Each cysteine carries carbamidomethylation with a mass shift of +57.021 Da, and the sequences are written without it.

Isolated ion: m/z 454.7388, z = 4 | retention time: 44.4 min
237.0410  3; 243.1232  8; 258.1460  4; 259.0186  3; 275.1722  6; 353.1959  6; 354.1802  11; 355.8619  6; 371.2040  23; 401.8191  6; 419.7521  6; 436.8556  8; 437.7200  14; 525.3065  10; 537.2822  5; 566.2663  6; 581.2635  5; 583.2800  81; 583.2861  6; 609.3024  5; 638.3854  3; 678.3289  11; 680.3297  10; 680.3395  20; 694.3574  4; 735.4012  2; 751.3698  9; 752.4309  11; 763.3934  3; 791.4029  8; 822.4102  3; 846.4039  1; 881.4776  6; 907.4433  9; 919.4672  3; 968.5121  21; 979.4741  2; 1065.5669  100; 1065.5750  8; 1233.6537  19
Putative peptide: KNQPDPAPSENLHIQK, very high
PTMs: none
Formula: C78H126N24O26
Bond coverage: 9 of 15
Source protein: (thale cress) hypothetical protein (AXX17_At1g17890, A0A178W6J0)
Position in protein: 136-151
Taxon: Arabidopsis thaliana
Observed mass: 1814.926 Da
Order taken from the database: K1-Q3, P4-D5, N11-L12, H13-I14, Q15-K16
Interpreted peaks: 258.1460 (y(2)-NH3); 275.1722 (y(2)); 353.1959 (b(3)-H2O); 354.1802 (b(3)-NH3); 355.8619 (y(9)^3); 371.2040 (b(3)); 525.3065 (y(4)); 566.2663 (b(5)-NH3); 581.2635 (b(11)-NH3^2); 583.2861 (b(5)); 680.3395 (b(6)); 735.4012 (y(6)-NH3); 751.3698 (b(7)); 752.4309 (y(6)); 881.4776 (y(7)); 968.5121 (y(8)); 1065.5669 (y(9)); 1233.6537 (y(11))

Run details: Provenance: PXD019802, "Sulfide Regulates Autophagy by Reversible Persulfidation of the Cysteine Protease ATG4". Species sampled: Arabidopsis thaliana. Experimental condition: genotype: wild type; material: leaf; treatment: abscisic acid; time: 3 h; medium: soil; extract: persulfidated proteins (tag-switch, streptavidin enrichment). Digest: trypsin. Data acquired on TripleTOF 5600.